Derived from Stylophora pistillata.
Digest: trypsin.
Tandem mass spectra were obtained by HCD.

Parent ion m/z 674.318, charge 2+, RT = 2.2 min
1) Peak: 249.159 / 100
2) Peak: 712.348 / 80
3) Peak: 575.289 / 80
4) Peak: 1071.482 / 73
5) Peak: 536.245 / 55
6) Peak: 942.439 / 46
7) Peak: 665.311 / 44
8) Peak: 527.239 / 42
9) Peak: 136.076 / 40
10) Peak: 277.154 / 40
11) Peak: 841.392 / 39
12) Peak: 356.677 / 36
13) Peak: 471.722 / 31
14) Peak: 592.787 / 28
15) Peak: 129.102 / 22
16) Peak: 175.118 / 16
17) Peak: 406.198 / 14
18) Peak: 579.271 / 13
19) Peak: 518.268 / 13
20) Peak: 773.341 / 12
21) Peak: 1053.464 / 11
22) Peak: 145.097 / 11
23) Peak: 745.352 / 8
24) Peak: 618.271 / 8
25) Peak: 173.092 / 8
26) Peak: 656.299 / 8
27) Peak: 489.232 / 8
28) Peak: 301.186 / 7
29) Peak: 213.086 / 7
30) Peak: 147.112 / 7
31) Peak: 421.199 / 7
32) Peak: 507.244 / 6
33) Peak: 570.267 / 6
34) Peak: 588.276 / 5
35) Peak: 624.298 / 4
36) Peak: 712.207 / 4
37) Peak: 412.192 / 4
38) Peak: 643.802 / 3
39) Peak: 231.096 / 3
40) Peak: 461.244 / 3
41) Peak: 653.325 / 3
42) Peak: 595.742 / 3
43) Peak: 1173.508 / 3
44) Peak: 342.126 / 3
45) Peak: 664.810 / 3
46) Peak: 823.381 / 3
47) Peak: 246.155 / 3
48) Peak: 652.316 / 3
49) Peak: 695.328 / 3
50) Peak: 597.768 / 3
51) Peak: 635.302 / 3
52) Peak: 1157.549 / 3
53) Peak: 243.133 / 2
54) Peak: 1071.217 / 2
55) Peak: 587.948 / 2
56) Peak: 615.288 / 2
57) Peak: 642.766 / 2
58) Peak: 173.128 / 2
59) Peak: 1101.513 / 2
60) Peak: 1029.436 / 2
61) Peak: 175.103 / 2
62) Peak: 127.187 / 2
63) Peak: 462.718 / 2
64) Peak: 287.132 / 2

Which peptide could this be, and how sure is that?
* YIETEHGGSQAR, 99%

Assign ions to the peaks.
Imm-Y 136.076 | y1 175.118 | ET-H2O internal 213.086 | ET internal 231.096 | IE internal 243.133 | y2 246.155 | a2 249.159 | b2 277.154 | y7 2+ 356.677 | b3 406.198 | y8-H2O 2+ 412.192 | y8 2+ 421.199 | y4 461.244 | y9-H2O 2+ 462.718 | y9 2+ 471.722 | b4-H2O 489.232 | b4 507.244 | y5 518.268 | y10-H2O 2+ 527.239 | y10 2+ 536.245 | y6 575.289 | y11 2+ 592.787 | b5-H2O 618.271 | parent-H2O 2+ 665.311 | y7-NH3 695.328 | y7 712.348 | a6 745.352 | b6 773.341 | y8-H2O 823.381 | y8 841.392 | y9 942.439 | y10-H2O 1053.464 | y10 1071.482 | b11 1173.508